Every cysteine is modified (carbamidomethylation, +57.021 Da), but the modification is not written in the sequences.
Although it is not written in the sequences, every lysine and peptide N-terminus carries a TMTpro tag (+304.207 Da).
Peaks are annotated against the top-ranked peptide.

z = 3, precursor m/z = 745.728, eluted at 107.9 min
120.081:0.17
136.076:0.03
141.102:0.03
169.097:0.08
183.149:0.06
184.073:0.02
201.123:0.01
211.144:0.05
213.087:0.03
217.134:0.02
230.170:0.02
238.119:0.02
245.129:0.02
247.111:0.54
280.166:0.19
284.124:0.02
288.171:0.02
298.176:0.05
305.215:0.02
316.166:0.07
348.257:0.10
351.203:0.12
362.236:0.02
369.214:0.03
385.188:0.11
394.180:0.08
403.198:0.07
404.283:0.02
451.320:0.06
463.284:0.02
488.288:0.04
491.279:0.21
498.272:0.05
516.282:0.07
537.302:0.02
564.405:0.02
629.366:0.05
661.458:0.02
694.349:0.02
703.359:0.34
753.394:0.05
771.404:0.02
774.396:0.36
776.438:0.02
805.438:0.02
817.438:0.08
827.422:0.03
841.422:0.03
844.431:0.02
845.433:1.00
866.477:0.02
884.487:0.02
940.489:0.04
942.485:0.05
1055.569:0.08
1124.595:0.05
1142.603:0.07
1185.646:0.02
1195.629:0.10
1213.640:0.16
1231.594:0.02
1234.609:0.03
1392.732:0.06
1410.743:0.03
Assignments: 120.081 (imm. F), 141.102 (internal AP-CO), 169.097 (internal AP), 183.149 (internal PL-CO), 201.123 (internal LS), 211.144 (internal PL), 213.087 (internal PD), 217.134 (internal FP-CO), 245.129 (internal FP), 247.111 (y2), 280.166 (internal PLS-H2O), 284.124 (internal PDA), 298.176 (internal PLS), 305.215 (whole tag), 316.166 (internal PAF), 362.236 (b1), 369.214 (internal APLS), 394.180 (y3), 403.198 (internal PAFS), 463.284 (a2), 491.279 (b2), 516.282 (internal PAFSL), 537.302 (internal PLSAPA), 629.366 (internal PAFSLI), 703.359 (b4), 774.396 (b5), 817.438 (a6), 827.422 (b6-H2O), 845.433 (b6), 942.485 (b7), 1055.569 (b8), 1124.595 (b9-H2O), 1142.603 (b9), 1185.646 (a10), 1195.629 (b10-H2O), 1213.640 (b10)
Match: GEPDAAPLSAPAFSLIFPM
Probability: 0.99
Mods: only the fixed ones
Theoretical neutral mass: 2234.1618 Da
Stretches of unproven order: P3-D4, P11-I16, P18-M19

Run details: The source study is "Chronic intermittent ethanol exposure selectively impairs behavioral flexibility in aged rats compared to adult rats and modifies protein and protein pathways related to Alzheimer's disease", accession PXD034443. Taxon: Rattus norvegicus. Sample details: material: hippocampus; time: aged (70 weeks old at start); tmt mix: ethanol gavage and water gavage rats; fraction: 9. The protease here was trypsin. Instrument used: Q Exactive HF.